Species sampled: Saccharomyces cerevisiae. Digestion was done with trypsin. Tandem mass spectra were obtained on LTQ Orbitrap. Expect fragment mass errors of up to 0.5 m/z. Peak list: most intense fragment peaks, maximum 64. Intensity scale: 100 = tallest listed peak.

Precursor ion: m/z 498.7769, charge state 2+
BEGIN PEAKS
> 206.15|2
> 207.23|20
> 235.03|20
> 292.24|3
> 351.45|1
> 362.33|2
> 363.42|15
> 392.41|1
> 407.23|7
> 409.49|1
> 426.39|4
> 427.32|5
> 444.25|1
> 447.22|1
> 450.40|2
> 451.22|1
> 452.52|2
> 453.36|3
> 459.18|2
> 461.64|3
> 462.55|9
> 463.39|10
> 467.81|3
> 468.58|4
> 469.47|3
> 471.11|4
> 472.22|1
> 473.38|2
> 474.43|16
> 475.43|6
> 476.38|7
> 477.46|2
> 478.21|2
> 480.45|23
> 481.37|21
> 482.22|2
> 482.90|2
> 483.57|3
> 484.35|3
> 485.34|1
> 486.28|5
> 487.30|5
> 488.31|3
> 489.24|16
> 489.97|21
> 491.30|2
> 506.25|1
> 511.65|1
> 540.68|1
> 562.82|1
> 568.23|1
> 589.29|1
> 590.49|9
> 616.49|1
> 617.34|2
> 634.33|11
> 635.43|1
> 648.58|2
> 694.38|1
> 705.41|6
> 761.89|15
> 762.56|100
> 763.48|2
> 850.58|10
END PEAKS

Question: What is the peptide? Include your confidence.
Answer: AYGDVQPLK(+6.02) (very high)

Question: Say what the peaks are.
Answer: 207.23 a2 | 235.03 b2 | 292.24 b3 | 363.42 y3 | 407.23 b4 | 463.39 y8++ | 473.38 y4-H2O | 474.43 y4-NH3 | 475.43 y4-NH3 isotope | 489.97 parent-H2O++ | 491.30 y4 | 590.49 y5 | 634.33 b6 | 635.43 b6 isotope | 705.41 y6 | 762.56 y7 | 763.48 y7 isotope

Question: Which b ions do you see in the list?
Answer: b2, b3, b4 and b6.